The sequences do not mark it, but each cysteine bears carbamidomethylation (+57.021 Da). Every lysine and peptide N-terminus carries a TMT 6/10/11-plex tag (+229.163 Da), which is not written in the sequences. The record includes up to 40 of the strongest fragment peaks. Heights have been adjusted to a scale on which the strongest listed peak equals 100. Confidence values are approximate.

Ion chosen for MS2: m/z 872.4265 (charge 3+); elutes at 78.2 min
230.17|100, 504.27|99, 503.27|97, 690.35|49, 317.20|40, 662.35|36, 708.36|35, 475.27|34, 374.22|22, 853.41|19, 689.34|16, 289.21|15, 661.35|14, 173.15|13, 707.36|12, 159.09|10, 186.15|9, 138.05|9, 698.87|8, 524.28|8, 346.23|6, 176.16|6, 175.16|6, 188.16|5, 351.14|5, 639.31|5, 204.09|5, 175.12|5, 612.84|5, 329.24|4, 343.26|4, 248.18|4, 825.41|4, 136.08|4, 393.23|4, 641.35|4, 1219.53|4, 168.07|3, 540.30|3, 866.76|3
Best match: VCGLCGNNN(+0.98)GDLKDDFTTR, probability 0.65 / VCGLCGNN(+0.98)NGDLKDDFTTR, probability 0.05 / VCGLCGN(+0.98)NNGDLKDDFTTR, probability 0.05 / none of these, probability 0.25
Measured neutral mass: 2614.258 Da
Assigned peaks (best match):
| m/z | ion |
|---|---|
| 175.12 | y1 |
| 230.17 | whole tag |
| 329.24 | b1 |
| 524.28 | y4 |
| 612.84 | y8++ |
| 639.31 | y5 |
| 661.35 | y9-H2O++ |
| 690.35 | y10-NH3++ |
| 698.87 | y10++ |
| 866.76 | prec-NH3+++ |
| 1219.53 | b9 |

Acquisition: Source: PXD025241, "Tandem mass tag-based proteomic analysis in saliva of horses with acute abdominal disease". Sample organism: Equus caballus. Conditions of this sample: material: saliva; mixed conditions: acute abdominal disease and healthy horses with pooled internal standard. Digested with trypsin. The measurements were made on Q Exactive Plus.